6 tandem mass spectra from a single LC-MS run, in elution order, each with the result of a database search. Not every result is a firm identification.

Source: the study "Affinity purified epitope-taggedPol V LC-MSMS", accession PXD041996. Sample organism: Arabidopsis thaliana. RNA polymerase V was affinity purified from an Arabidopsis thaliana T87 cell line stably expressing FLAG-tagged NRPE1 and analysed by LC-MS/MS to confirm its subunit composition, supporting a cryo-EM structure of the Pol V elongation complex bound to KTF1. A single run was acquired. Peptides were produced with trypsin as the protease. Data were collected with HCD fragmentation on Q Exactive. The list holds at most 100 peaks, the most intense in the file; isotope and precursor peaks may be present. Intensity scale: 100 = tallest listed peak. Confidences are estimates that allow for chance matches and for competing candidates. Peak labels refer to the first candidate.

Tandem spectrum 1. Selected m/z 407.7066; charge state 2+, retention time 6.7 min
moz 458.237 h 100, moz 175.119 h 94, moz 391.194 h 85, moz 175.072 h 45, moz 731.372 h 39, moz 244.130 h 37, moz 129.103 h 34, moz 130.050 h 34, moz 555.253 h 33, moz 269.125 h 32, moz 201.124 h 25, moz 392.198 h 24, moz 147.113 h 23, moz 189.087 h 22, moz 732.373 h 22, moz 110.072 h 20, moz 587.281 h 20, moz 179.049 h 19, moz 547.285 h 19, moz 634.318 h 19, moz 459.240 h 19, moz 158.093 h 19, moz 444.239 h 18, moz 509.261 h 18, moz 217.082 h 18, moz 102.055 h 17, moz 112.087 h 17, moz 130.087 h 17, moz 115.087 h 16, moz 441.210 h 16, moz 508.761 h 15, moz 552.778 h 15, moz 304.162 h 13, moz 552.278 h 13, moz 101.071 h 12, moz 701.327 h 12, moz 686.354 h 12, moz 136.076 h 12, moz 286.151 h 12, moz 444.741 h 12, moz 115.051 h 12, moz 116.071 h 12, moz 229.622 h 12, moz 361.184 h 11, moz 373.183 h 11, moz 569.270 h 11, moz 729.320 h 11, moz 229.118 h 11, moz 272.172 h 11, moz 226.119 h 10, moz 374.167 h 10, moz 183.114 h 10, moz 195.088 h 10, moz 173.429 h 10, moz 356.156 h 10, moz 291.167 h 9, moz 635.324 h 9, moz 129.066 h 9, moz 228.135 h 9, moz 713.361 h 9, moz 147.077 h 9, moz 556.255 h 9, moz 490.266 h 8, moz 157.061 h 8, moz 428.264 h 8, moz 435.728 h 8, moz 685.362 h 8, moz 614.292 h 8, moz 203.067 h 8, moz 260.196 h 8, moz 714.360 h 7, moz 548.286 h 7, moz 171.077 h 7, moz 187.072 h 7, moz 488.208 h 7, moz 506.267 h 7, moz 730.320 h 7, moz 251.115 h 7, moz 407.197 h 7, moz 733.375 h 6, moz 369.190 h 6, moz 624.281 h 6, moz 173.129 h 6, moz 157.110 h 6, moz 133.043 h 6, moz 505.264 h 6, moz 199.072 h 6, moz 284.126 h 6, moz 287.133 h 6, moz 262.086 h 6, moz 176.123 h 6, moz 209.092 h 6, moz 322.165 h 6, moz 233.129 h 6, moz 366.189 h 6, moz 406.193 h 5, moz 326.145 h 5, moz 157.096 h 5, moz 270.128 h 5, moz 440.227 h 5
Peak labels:
- y1, 175.12
- y2, 304.16
- y3, 361.18
- y4, 458.24
- y4^2, 229.62
- y5, 587.28
- y6, 686.35
- b2, 129.07
- b3, 228.14
- y1-H2O, 157.11
- y1-NH3, 158.09
- y2-H2O, 286.15
- y2-NH3, 287.13
- y4-H2O, 440.23
- y4-NH3, 441.21
- y5-H2O, 569.27
- a2, 101.07
- internal-EPG, 284.13
- imm. E, 102.06
- imm. R-NH3, 112.09
- y1 isotope, 176.12
- y4 isotope, 459.24
Best match: GAVEPGER [99%]
Modified residues: none
Molecular formula: C33H55N11O13
Mass error: +0.7 ppm

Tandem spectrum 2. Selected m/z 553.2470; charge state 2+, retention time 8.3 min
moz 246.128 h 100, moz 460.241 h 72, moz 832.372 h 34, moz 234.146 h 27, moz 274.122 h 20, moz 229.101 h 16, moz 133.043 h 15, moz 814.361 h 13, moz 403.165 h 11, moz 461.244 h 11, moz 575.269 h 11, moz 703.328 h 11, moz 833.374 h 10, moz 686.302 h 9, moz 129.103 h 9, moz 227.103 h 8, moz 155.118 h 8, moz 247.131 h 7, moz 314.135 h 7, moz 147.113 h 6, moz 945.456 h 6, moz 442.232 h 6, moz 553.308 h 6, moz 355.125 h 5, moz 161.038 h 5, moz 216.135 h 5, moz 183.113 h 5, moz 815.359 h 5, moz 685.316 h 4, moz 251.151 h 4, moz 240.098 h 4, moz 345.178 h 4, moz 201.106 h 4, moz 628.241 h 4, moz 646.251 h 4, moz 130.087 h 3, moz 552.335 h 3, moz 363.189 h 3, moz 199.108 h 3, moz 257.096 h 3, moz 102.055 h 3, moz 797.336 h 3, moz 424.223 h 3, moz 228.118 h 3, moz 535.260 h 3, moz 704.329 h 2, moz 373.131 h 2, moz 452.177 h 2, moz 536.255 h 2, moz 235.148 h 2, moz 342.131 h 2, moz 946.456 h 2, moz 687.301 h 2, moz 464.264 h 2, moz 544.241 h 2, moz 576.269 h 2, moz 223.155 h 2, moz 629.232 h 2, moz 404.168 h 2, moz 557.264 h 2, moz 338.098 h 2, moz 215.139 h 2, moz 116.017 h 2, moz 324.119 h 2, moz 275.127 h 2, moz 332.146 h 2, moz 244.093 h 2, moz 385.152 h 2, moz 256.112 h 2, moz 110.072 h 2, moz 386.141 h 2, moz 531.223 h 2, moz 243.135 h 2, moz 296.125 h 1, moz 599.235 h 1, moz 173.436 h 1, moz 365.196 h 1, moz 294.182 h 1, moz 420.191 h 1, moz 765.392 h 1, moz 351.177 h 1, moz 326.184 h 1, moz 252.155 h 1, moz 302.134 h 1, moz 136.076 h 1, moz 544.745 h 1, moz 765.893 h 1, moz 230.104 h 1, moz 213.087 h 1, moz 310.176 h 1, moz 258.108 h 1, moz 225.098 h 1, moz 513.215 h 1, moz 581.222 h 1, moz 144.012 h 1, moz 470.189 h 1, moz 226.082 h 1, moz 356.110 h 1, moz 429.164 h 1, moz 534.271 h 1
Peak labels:
- y1, 147.11
- y2, 234.15
- y3, 363.19
- y4, 460.24
- y5, 575.27
- y6, 703.33
- y7, 832.37
- y8, 945.46
- b2, 274.12
- b3, 403.17
- b4, 531.22
- b5, 646.25
- y1-H2O, 129.10
- y1-NH3, 130.09
- y2-H2O, 216.14
- y3-H2O, 345.18
- y4-H2O, 442.23
- y6-H2O, 685.32
- y6-NH3, 686.30
- y7-H2O, 814.36
- b2-H2O, 256.11
- b3-H2O, 385.15
- b4-H2O, 513.22
- b5-H2O, 628.24
- b5-NH3, 629.23
- a1, 133.04
- a2, 246.13
- prec-H2O^2, 544.24
- internal-PE-CO, 199.11
- internal-DP, 213.09
- internal-LE-CO, 215.14
- internal-PE, 227.10
- internal-EQ-H2O, 240.10
- internal-LE, 243.14
- internal-QD, 244.09
- internal-EQ, 258.11
- internal-PES-H2O, 296.13
- internal-PES, 314.14
- internal-DPE-H2O, 324.12
- internal-DPE, 342.13
- internal-DPES, 429.16
- internal-EQDP, 470.19
- imm. E, 102.06
- y2 isotope, 235.15
- a2 isotope, 247.13
- b2 isotope, 275.13
- b3 isotope, 404.17
- y4 isotope, 461.24
- prec-H2O^2 isotope, 544.75
- y5 isotope, 576.27
- y6-NH3 isotope, 687.30
- y6 isotope, 704.33
- y7-H2O isotope, 815.36
- y7 isotope, 833.37
- y8 isotope, 946.46
Best match: C[Carbamidomethyl]LEQDPESK [99%]
Modified residues: carbamidomethylation on C1
Molecular formula: C44H72N12O19S
Mass error: +3.4 ppm

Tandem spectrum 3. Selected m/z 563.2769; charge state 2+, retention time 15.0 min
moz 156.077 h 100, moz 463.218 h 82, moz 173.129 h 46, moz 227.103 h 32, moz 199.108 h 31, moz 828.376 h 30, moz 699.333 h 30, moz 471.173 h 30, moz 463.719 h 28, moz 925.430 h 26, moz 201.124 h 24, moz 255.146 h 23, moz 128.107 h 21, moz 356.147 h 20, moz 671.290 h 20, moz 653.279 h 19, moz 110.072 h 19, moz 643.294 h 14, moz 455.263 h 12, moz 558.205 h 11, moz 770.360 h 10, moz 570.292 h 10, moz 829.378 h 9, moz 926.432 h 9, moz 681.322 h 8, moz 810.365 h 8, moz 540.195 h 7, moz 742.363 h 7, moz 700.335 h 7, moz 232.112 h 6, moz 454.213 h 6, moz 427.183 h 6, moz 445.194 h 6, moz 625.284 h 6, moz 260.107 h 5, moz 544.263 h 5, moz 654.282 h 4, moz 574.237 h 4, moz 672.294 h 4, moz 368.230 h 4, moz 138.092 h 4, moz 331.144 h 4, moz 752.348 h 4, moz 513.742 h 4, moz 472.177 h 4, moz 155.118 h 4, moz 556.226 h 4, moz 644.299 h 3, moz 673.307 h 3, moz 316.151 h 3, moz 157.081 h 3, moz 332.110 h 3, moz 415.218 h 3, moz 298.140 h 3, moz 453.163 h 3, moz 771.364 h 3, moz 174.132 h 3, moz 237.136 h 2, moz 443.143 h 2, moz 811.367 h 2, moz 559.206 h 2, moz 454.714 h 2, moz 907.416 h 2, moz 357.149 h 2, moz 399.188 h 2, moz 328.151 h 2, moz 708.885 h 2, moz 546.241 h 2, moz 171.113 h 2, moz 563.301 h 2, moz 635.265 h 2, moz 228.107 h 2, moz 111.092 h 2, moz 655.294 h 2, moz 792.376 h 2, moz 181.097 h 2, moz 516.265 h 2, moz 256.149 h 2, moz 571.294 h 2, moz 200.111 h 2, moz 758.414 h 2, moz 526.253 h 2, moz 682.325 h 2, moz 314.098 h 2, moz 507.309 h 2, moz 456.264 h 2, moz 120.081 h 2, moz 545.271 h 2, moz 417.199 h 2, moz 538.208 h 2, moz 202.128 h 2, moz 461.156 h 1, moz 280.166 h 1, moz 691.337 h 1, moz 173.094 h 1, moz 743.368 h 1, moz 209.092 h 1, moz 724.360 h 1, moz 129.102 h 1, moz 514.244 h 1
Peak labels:
- y1, 156.08
- y2, 255.15
- y3, 368.23
- y4, 455.26
- y5, 570.29
- y6, 699.33
- y7, 828.38
- y8, 925.43
- y8^2, 463.22
- y9^2, 513.74
- b2, 201.12
- b6, 671.29
- y2-H2O, 237.14
- y6-H2O, 681.32
- y7-H2O, 810.37
- y8-H2O, 907.42
- y8-H2O^2, 454.21
- b3-H2O, 280.17
- b6-H2O, 653.28
- a2, 173.13
- a6, 643.29
- internal-TP-CO, 171.11
- internal-TP-H2O, 181.10
- internal-TP, 199.11
- internal-PE-H2O, 209.09
- internal-PE, 227.10
- internal-DSL-H2O, 298.14
- internal-EDS-H2O, 314.10
- internal-DSL, 316.15
- internal-TPE, 328.15
- internal-EDS, 332.11
- internal-PEE, 356.15
- internal-DSLV, 415.22
- internal-EDSL, 445.19
- internal-EEDS, 461.16
- internal-PEED, 471.17
- internal-PEEDS, 558.21
- imm. H, 110.07
- y1 isotope, 157.08
- a2 isotope, 174.13
- internal-TP isotope, 200.11
- b2 isotope, 202.13
- internal-PE isotope, 228.11
- y2 isotope, 256.15
- internal-PEE isotope, 357.15
- y8-H2O^2 isotope, 454.71
- y4 isotope, 456.26
- y8^2 isotope, 463.72
- internal-PEED isotope, 472.18
- y9^2 isotope, 514.24
- internal-PEEDS isotope, 559.21
- y5 isotope, 571.29
- a6 isotope, 644.30
- b6-H2O isotope, 654.28
- b6 isotope, 672.29
- y6-H2O isotope, 682.33
- y6 isotope, 700.34
- y7-H2O isotope, 811.37
- y7 isotope, 829.38
- y8 isotope, 926.43
Best match: VTPEEDSLVH [99%]
Modified residues: none
Molecular formula: C48H76N12O19
Mass error: +3.8 ppm

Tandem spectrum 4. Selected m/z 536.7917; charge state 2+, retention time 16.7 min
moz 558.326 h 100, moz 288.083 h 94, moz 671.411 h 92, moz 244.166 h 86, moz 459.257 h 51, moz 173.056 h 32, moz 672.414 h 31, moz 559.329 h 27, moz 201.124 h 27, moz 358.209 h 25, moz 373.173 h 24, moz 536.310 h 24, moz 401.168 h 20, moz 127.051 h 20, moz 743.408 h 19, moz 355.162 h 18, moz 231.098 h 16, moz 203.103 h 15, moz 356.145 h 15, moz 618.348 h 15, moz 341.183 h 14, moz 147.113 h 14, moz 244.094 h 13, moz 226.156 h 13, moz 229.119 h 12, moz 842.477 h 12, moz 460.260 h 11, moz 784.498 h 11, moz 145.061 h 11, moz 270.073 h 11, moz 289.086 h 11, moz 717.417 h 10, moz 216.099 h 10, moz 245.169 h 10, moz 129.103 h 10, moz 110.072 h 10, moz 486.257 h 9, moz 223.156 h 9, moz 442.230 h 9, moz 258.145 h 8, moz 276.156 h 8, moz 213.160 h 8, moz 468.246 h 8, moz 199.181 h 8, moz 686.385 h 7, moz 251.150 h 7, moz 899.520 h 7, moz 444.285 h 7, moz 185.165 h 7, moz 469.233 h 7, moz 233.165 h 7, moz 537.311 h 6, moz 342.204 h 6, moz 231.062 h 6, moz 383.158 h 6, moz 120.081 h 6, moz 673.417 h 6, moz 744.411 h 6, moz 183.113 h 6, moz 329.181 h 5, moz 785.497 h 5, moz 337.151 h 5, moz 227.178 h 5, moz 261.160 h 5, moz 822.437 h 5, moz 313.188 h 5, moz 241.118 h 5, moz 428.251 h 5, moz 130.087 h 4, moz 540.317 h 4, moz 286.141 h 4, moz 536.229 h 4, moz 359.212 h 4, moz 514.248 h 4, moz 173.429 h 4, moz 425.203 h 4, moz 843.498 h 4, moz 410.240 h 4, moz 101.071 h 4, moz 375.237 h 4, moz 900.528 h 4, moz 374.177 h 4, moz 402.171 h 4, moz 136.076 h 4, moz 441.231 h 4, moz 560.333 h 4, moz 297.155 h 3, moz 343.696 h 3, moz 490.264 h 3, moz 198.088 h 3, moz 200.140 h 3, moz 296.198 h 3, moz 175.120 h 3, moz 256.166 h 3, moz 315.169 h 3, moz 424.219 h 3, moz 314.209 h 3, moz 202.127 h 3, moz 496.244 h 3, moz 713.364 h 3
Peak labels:
- y1, 147.11
- y7, 822.44
- b2, 251.15
- b6, 713.36
- y1-H2O, 129.10
- y1-NH3, 130.09
- y8-H2O^2, 459.26
- a2, 223.16
- imm. H, 110.07
- imm. Y, 136.08
Best match: HLYDIANVK [60%] / GSGKGQVSGPAK [20%]

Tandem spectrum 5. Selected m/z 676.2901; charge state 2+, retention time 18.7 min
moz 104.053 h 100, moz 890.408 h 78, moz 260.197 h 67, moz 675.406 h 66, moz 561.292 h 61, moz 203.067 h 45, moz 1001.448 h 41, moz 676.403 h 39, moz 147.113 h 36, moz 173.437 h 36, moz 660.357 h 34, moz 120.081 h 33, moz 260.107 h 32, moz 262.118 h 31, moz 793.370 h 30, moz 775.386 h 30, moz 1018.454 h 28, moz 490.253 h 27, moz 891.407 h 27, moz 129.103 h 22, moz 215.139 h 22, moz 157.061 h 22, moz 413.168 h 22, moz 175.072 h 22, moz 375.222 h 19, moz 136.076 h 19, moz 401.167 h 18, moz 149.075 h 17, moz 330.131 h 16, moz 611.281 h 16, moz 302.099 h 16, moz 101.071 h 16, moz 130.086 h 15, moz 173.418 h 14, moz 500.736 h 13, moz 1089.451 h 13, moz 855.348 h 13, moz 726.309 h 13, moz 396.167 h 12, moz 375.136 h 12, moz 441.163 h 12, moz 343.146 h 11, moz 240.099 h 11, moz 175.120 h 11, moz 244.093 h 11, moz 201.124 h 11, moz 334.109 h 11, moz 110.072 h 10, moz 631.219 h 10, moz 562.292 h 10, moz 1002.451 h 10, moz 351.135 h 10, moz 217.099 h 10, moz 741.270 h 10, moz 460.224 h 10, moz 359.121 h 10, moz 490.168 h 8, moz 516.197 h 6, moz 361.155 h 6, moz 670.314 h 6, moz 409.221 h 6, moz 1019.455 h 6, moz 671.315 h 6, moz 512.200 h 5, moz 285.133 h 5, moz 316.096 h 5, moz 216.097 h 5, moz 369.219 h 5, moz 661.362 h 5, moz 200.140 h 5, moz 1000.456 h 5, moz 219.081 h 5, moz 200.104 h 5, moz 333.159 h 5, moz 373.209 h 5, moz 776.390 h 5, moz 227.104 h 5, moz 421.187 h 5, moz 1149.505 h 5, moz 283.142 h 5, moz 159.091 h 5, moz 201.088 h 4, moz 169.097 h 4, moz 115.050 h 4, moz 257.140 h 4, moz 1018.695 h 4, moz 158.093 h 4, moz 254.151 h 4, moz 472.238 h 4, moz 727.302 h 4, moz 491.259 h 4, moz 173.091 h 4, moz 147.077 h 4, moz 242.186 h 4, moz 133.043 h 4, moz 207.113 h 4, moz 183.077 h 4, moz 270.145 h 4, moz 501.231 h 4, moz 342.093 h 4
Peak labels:
- y1, 147.11
- y2, 260.20
- y3, 375.22
- y4, 490.25
- y5, 561.29
- y6, 660.36
- y7, 775.39
- y8, 890.41
- y9, 1018.45
- y10, 1149.51
- b2, 203.07
- b3, 334.11
- y1-H2O, 129.10
- y1-NH3, 130.09
- y2-H2O, 242.19
- y4-H2O, 472.24
- y9-H2O, 1000.46
- y9-NH3, 1001.45
- y9-H2O^2, 500.74
- y9-NH3^2, 501.23
- b3-H2O, 316.10
- a2, 175.07
- internal-QD-CO, 216.10
- internal-QD, 244.09
- internal-MQ, 260.11
- internal-ADD, 302.10
- internal-DDV, 330.13
- internal-QDD, 359.12
- internal-DMQ, 375.14
- internal-DDVA, 401.17
- imm. Q, 101.07
- imm. M, 104.05
- y4 isotope, 491.26
- y5 isotope, 562.29
- y6 isotope, 661.36
- y7 isotope, 776.39
- y8 isotope, 891.41
- y9-NH3 isotope, 1002.45
- y9 isotope, 1019.46
Best match: SDMQDDVADDIK [99%]
Modified residues: none
Molecular formula: C53H86N14O25S
Mass error: +3.5 ppm

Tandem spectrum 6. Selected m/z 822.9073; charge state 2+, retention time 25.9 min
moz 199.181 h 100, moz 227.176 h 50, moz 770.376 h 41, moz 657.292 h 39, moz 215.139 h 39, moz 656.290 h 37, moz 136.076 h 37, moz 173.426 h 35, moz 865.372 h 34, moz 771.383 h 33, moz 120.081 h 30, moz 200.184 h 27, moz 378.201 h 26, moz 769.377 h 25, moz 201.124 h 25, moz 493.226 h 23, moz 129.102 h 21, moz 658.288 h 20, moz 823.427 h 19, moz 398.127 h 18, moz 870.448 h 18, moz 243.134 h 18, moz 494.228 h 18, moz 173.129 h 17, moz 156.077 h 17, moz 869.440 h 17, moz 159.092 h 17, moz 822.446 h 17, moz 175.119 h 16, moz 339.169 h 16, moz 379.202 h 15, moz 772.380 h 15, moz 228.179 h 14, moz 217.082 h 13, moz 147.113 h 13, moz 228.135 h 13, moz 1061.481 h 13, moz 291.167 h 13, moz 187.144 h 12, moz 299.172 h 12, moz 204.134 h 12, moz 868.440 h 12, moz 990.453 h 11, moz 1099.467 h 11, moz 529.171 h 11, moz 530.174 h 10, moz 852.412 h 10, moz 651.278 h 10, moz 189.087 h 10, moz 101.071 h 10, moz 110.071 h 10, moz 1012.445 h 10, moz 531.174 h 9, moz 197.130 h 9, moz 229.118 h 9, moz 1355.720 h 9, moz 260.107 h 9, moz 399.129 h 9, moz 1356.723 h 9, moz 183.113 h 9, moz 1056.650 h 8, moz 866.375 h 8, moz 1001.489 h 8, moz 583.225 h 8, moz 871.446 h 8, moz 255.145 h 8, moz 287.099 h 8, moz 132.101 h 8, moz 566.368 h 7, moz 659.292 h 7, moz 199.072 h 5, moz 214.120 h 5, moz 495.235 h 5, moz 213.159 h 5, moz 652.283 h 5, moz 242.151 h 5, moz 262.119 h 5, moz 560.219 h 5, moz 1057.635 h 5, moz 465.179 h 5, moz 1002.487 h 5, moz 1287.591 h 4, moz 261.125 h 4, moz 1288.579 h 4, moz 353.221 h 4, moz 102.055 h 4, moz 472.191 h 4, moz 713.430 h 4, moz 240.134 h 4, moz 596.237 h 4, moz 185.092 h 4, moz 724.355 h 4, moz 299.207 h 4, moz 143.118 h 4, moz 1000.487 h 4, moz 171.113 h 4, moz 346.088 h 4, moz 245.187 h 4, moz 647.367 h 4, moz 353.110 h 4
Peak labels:
- y1, 175.12
- y8, 990.45
- y9, 1061.48
- b3, 214.12
- b9, 870.45
- y11-NH3^2, 651.28
- a2, 129.10
- imm. Q, 101.07
- imm. E, 102.06
- imm. W, 159.09
- b9 isotope, 871.45
Best match: VGGLAWATNDEDLQR [40%]